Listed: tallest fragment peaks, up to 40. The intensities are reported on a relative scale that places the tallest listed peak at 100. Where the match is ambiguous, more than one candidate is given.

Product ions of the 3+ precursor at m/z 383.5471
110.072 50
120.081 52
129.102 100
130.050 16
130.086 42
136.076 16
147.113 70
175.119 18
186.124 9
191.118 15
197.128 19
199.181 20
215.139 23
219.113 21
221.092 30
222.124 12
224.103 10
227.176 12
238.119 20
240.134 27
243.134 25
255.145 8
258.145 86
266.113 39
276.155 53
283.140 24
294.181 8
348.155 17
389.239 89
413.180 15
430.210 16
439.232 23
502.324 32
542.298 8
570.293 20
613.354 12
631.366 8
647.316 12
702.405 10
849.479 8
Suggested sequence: (ac)-TRFAEIIEK 0.99
Formula: C52H85N13O16; Calculated mass: 1147.6237 Da; Intensity explained: 68%; From protein: Cytosol aminopeptidase (LAP3, P28838); Neutral mass: 1147.619 Da; Residues whose order the peaks leave open: T1-R2
Identified fragments:
120.081	F immonium
129.102	y1-H2O
130.086	y1-NH3
147.113	y1
191.118	FA-CO internal
199.181	II-CO internal
215.139	EI-CO internal
219.113	FA internal
227.176	II internal
243.134	EI internal
258.145	y2-H2O
276.155	y2
283.140	b2-NH3
348.155	FAE internal
389.239	y3
430.210	b3-NH3
502.324	y4
613.354	y5-H2O
631.366	y5
647.316	b5
702.405	y6
849.479	y7

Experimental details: The sample material stems from Homo sapiens. Fragmentation was carried out by HCD.